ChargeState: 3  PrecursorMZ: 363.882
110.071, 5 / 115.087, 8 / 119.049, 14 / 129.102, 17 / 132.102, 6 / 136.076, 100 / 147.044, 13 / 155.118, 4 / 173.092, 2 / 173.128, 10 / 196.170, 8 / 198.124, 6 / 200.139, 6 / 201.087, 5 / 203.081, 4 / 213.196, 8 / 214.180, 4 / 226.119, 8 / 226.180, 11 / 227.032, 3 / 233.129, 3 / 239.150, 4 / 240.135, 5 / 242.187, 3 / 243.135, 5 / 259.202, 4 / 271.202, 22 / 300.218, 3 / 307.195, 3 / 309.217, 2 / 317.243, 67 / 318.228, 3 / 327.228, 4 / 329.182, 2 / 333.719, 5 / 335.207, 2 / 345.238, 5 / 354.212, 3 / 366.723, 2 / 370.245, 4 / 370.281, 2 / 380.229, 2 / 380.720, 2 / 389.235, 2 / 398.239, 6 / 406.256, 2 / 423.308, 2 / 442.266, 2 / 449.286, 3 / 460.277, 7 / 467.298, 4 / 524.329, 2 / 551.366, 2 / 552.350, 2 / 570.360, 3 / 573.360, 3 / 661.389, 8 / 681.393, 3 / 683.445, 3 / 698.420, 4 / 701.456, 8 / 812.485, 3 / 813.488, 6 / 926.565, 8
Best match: YPQKIKAEL
Reliability: confident, 99%
Alternative assignments: none
Elemental formula: C51H84N12O14; Cleavages seen: 5 of 8; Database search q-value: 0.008; From protein: Ras and Rab interactor 2 (RIN2, Q8WYP3); Organism: Homo sapiens; Observed mass: 1088.624 Da
Annotation:
110.071, 5 ? / 115.087, 8 ? / 119.049, 14 ? / 129.102, 17 ? / 132.102, 6 y1 / 136.076, 100 immonium Y / 147.044, 13 ? / 155.118, 4 ? / 173.092, 2 ? / 173.128, 10 ? / 196.170, 8 ? / 198.124, 6 ? / 200.139, 6 ? / 201.087, 5 ? / 203.081, 4 ? / 213.196, 8 ? / 214.180, 4 ? / 226.119, 8 ? / 226.180, 11 ? / 227.032, 3 ? / 233.129, 3 a2 / 239.150, 4 ? / 240.135, 5 ? / 242.187, 3 ? / 243.135, 5 y2-H2O / 259.202, 4 ? / 271.202, 22 ? / 300.218, 3 ? / 307.195, 3 ? / 309.217, 2 ? / 317.243, 67 ? / 318.228, 3 ? / 327.228, 4 ? / 329.182, 2 internal KAE / 333.719, 5 ? / 335.207, 2 ? / 345.238, 5 ? / 354.212, 3 internal PQK / 366.723, 2 ? / 370.245, 4 internal QKI / 370.281, 2 internal KIK / 380.229, 2 ? / 380.720, 2 ? / 389.235, 2 ? / 398.239, 6 ? / 406.256, 2 y7-H2O^2 / 423.308, 2 ? / 442.266, 2 y4-H2O / 449.286, 3 ? / 460.277, 7 y4 / 467.298, 4 internal PQKI / 524.329, 2 ? / 551.366, 2 ? / 552.350, 2 ? / 570.360, 3 ? / 573.360, 3 y5 / 661.389, 8 ? / 681.393, 3 ? / 683.445, 3 y6-H2O / 698.420, 4 ? / 701.456, 8 y6 / 812.485, 3 y7-NH3 / 813.488, 6 ? / 926.565, 8 y8

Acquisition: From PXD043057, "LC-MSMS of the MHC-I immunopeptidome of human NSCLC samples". Source organism: Homo sapiens. Conditions of this sample: material: lung tumor tissue; clinical group: non-small cell lung carcinoma; extract: MHC class I immunoprecipitation (W6/32), eluted peptides. The peptides under study were measured in the absence of a protease digestion step. Instrument of acquisition: orbitrap.